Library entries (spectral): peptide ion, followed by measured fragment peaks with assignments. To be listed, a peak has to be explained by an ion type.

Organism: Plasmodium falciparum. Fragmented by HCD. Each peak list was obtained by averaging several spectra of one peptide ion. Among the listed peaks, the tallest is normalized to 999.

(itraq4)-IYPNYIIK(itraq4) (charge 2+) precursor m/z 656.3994
136.076	300	imm. Y
145.108	908	cleaved tag
212.103	198	int(PN)
230.198	175	a1
258.194	366	b1
291.215	999	y1
375.167	317	int(YPN)
404.299	443	y2
421.258	105	b2
488.250	110	int(PNYI)
517.384	122	y3
538.231	50	int(YPNY)
601.338	38	int(PNYII)
632.352	47	b4
680.447	78	y4
794.494	65	y5
795.415	59	b5
891.544	381	y6
1054.608	141	y7
Confidence: very strong

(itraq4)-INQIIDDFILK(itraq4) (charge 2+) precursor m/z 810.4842
145.108	491	cleaved tag
230.198	141	a1
243.109	127	int(NQ)
258.193	197	b1
291.215	989	y1
344.145	86	int(IDD)
356.192	124	int(NQI)
372.236	193	b2
378.129	68	int(DDF)
404.299	874	y2
472.300	247	a3
491.213	85	int(IDDF)
500.295	999	b3
517.383	240	y3
585.384	145	a4
613.379	521	b4
664.451	417	y4
726.463	146	b5
779.478	244	y5
801.477	64	prec-H2O 2+
801.974	160	prec-NH3 2+
841.491	114	b6
894.505	234	y6
956.517	235	b7
1007.589	338	y7
1103.583	107	b8
1120.674	116	y8
1362.776	169	y10
Confidence: very strong

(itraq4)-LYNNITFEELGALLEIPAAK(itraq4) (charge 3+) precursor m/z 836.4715
136.076	59	imm. Y
141.102	26	int(PA-CO)
143.081	39	int(AA)
145.107	44	cleaved tag
169.096	31	int(PA)
221.128	47	int(TF-CO)
241.081	41	int(EE-H2O)
242.150	24	int(LGA)
249.123	52	int(TF)
259.092	36	int(EE)
277.118	53	int(FE)
291.214	270	y1
362.252	160	y2
433.289	64	y3
530.342	999	y4
535.299	57	b3
643.426	187	y5
649.342	194	b4
754.459	39	y6-H2O
762.426	242	b5
772.469	90	y6
845.463	137	b6-H2O
863.475	139	b6
885.553	97	y7
992.534	41	b7-H2O
Confidence: very strong

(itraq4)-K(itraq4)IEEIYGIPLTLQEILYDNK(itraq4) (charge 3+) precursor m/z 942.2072
136.076	566	imm. Y
145.108	274	cleaved tag
183.149	675	int(IP-CO)
211.144	491	int(IP)
291.215	999	y1
330.220	191	b3 2+
388.231	283	y2-NH3
394.742	418	b4 2+
405.258	842	y2
520.286	348	y3
561.325	935	b7 2+
659.433	189	b3
683.347	658	y4
788.479	418	b4
796.434	467	y5
909.514	204	y6
1121.642	175	b7
Confidence: very strong

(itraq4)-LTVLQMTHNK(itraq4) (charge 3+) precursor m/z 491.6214
110.071	193	imm. H
145.109	267	cleaved tag
291.215	999	y1
388.231	261	y2-NH3
405.258	494	y2
440.298	97	b3-H2O
458.310	210	b3
485.621	94	prec-H2O 3+
542.317	372	y3
571.395	234	b4
643.365	207	y4
699.454	243	b5
Confidence: very strong

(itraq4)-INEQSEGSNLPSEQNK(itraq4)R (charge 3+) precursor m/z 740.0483
145.109	112	cleaved tag
175.119	61	y1
258.193	86	b1
345.211	136	y4 2+
501.279	132	b3
501.776	563	y7 2+
558.318	79	y8 2+
615.340	75	y9 2+
629.336	166	b4
687.366	182	y11 2+
687.866	196	y11 2+ isotope
716.370	102	b5
734.044	466	prec-H2O 3+
734.374	691	prec-NH3 3+
751.888	99	y12 2+
795.402	244	y13 2+
845.410	123	b6
859.431	151	y14 2+
902.431	95	b7
905.493	70	y6
923.952	135	y15 2+
980.975	606	y16 2+
985.517	66	y7-NH3
989.464	120	b8
1002.544	999	y7
1103.508	347	b9
1216.592	160	b10
Confidence: very strong